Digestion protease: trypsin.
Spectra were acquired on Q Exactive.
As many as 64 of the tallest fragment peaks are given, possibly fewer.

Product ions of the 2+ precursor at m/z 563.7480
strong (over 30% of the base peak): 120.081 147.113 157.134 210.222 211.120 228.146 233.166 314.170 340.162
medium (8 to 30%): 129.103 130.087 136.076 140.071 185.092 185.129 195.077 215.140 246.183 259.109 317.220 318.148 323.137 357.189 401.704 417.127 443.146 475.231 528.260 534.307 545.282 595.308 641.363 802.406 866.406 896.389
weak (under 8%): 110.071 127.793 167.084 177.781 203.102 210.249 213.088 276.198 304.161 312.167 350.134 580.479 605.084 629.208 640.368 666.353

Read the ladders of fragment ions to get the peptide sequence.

The neutral mass of the precursor (m/z 563.7480, 2+) is 1125.481 Da.

We read the y series from the C-terminus, starting from water plus a proton (19.018):
y1 147.113: +128.095 = K
y2 246.183: +99.070 = V
y3 317.220: +71.037 = A
y5 595.308: +278.088 = maybe D + Y, or M + M(+15.99); order not shown
y6 666.353: +71.045 = A
y8 896.389: +230.036 = possibly D + D
From the final y ion to the whole peptide (MH+): 230.10 = maybe E + T, or M + V; order not shown

Sequence with mass gaps: [gap 230.10][gap 230.036]A[gap 278.088]AVK.

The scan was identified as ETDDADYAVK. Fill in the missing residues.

The gap of 230.10 is ET, calculated 230.090.
The gap of 230.036 is DD, calculated 230.054.
The gap of 278.088 is DY, calculated 278.090.
Calculated mass 1125.483 Da; observed 1125.481 Da.

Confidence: very strong, 99%
Peak identities: {"129.103": "y1-H2O", "130.087": "y1-NH3", "136.076": "immonium Y", "147.113": "y1", "203.102": "a2", "213.088": "b2-H2O", "246.183": "y2", "317.220": "y3", "443.146": "b4-H2O", "595.308": "y5", "629.208": "b6-H2O", "666.353": "y6", "896.389": "y8"}